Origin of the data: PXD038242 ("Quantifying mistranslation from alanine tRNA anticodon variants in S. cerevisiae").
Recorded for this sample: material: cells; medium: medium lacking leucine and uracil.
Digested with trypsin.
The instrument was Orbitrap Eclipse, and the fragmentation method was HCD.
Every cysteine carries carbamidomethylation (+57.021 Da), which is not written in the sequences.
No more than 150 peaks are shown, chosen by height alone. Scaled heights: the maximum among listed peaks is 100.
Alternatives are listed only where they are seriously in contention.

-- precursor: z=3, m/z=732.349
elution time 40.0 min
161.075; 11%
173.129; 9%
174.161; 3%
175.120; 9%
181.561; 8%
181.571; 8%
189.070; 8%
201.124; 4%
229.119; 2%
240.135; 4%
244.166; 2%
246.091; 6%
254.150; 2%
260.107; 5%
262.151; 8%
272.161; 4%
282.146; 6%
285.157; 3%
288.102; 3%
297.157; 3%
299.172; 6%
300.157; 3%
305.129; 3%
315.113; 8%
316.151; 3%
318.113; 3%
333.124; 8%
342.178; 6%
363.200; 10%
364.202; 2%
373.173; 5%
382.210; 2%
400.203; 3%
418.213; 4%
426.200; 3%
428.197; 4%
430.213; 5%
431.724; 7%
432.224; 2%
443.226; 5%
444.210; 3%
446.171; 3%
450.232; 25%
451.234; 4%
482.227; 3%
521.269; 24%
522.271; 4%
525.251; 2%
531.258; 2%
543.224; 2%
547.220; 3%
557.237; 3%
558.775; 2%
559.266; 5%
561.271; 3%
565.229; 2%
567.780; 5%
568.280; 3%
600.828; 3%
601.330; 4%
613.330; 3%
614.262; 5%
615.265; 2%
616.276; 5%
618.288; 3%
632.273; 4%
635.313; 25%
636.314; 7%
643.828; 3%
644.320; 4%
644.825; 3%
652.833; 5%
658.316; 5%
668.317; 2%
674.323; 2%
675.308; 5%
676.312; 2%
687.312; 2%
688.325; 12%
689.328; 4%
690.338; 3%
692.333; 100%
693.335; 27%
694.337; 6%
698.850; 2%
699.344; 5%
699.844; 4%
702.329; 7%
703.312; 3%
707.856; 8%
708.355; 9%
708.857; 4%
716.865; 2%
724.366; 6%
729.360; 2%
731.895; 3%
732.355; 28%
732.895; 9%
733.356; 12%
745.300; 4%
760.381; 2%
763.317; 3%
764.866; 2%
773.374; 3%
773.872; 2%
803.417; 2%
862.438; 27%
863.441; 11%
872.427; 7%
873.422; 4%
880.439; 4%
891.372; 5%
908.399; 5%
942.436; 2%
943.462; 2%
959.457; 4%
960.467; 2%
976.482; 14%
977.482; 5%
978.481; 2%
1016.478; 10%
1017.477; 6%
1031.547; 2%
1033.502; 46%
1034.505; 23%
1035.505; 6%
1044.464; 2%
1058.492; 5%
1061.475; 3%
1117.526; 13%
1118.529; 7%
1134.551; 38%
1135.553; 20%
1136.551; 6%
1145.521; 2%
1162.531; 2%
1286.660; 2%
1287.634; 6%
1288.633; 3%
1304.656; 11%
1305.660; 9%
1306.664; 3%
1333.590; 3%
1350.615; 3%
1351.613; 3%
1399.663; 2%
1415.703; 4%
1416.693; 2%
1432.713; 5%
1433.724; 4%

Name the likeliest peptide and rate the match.
1. GMGSIDAMQK[Acetyl]TGNK[Acetyl]GNASTSR | fairly confident

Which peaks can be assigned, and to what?
692.333 y7, 1033.502 y10, 1134.551 y11, 693.335 y7 iso1, 862.438 y8, 450.232 y4, 635.313 y6, 521.269 y5, 1034.505 y10 iso1, 1135.553 y11 iso1, 976.482 y9, 1117.526 y11-NH3, 161.075 a2, 1304.656 y12, 863.441 y8 iso1, 363.200 y3, 1016.478 y10-NH3, 175.120 y1, 708.355 y13-NH3++, 1305.660 y12 iso1, 173.129 SI-CO internal, 333.124 b4, 262.151 y2, 707.856 y13-H2O++, 189.070 b2, 315.113 b4-H2O, 1118.529 y11-NH3 iso1, 636.314 y6 iso1, 431.724 y8++, 1136.551 y11 iso2, 299.172 QK[Acetyl] internal, 1287.634 y12-NH3, 246.091 b3, 1017.477 y10-NH3 iso1, 694.337 y7 iso2, 1035.505 y10 iso2, 342.178 GNK[Acetyl] internal, 1432.713 y13, 652.833 y12++, 443.226 K[Acetyl]TGN internal, 430.213 MQK[Acetyl] internal, 675.308 y7-NH3, 891.372 b9, 977.482 y9 iso1, 908.399 b18-NH3++, 260.107 MQ internal, 567.780 y11++, 373.173 GSID internal, 614.262 b7-H2O, 559.266 y11-NH3++, 1433.724 y13 iso1, 522.271 y5 iso1, 451.234 y4 iso1, 428.197 b5-H2O, 632.273 b7, 1415.703 y13-NH3, 745.300 b8-H2O, 959.457 y9-NH3, 644.320 y12-NH3++, 272.161 K[Acetyl]T internal, 708.857 y13-NH3++ iso1, 201.124 SI internal, 1061.475 b10, 568.280 y11++ iso1, 1288.633 y12-NH3 iso1, 446.171 DAMQ internal, 300.157 IDA internal, 285.157 NK[Acetyl] internal, 644.825 y12-NH3++ iso1, 763.317 b8, 1333.590 b13, 618.288 y6-NH3, 643.828 y12-H2O++, 316.151 SID internal, 318.113 DAM internal, 1306.664 y12 iso2, 773.374 y14-H2O++, 305.129 a4, 432.224 y4-H2O, 543.224 b6-H2O, 978.481 y9 iso2, 244.166 K[Acetyl]T-CO internal, 229.119 ID internal, 531.258 MQK[Acetyl]T internal, 716.865 y13++, 558.775 y11-H2O++, 960.467 y9-NH3 iso1, 254.150 K[Acetyl]T-H2O internal, 364.202 y3 iso1, 615.265 b7-H2O iso1, 674.323 y7-H2O, 773.872 y14-H2O++ iso1, 676.312 y7-NH3 iso1, 1162.531 b11

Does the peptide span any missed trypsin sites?
Zero.

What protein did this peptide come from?
Inosine-5'-monophosphate dehydrogenase 4 (IMD4, P50094), residues 418 to 438.

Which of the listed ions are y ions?
y1, y2, y3, y4, y5, y6, y7, y8, y9, y10, y11, y12 and y13.